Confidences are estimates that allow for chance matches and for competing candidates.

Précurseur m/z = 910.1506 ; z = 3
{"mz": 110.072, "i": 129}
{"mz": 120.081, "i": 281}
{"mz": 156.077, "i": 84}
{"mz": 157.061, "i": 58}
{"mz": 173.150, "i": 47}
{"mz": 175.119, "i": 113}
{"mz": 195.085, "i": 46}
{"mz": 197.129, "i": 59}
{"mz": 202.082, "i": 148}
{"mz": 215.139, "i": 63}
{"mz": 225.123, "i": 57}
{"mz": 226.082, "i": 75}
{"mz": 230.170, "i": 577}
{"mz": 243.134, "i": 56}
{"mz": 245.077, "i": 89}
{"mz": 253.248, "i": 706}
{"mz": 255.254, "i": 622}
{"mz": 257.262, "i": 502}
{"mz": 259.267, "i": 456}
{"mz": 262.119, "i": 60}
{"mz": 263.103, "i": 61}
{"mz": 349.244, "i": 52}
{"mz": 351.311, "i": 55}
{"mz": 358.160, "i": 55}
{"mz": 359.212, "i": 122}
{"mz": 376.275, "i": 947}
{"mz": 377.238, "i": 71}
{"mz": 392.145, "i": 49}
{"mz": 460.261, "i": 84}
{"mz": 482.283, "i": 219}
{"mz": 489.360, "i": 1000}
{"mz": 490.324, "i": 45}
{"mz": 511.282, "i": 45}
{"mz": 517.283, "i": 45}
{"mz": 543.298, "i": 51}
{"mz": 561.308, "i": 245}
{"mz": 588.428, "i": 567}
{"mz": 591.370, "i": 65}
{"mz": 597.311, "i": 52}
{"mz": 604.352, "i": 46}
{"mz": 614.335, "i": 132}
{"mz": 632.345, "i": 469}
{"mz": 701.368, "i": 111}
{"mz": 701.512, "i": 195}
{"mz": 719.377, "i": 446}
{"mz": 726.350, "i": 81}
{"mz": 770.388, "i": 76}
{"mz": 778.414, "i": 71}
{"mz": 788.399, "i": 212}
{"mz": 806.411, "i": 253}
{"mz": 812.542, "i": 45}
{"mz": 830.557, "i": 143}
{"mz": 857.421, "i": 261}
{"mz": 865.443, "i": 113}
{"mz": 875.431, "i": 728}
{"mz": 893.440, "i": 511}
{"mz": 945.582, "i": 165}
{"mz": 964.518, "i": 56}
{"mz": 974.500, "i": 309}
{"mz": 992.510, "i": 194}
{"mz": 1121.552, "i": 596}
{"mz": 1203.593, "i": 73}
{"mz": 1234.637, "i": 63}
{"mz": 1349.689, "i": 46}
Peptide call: [TMT6plex]-ETTASSSVELNSSNFDELVIK[TMT6plex]
Assignment confidence: 0.99
Not ruled out: n/a
Modifications: a TMT 6/10/11-plex tag on the N-terminus and a TMT 6/10/11-plex tag on K21; Monoisotopic mass: 2727.4220 Da; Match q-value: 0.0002; Precursor neutral mass: 2727.430 Da; Order not fixed by the main ion series: N11-F15
Fragment annotation: F immonium (120.081); int NS (202.082); int EL-CO (215.139); int EL-H2O (225.123); whole tag (230.170); int EL (243.134); int DE (245.077); int NF (262.119); int FD (263.103); int DEL (358.160); b1 (359.212); y1 (376.275); int FDE (392.145); b2 (460.261); y2 (489.360); b3-H2O (543.298); b3 (561.308); y3 (588.428); a4 (604.352); b4-H2O (614.335); b4 (632.345); b5-H2O (701.368); y4 (701.512); b5 (719.377); a6 (778.414); b6-H2O (788.399); b6 (806.411); y5-H2O (812.542); y5 (830.557); a7 (865.443); b7-H2O (875.431); b7 (893.440); y6 (945.582); a8 (964.518); b8-H2O (974.500); b8 (992.510); b9 (1121.552); b10 (1234.637)

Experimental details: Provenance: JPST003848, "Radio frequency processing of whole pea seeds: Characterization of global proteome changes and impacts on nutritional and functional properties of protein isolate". organism=Lathyrus oleraceus subsp. oleraceus. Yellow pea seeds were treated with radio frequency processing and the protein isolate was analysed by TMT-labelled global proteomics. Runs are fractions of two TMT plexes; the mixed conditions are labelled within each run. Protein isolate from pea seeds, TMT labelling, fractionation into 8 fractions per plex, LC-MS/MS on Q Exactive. Conditions of this sample: material: seed protein isolate. The digestion used trypsin. The instrument used was Q Exactive.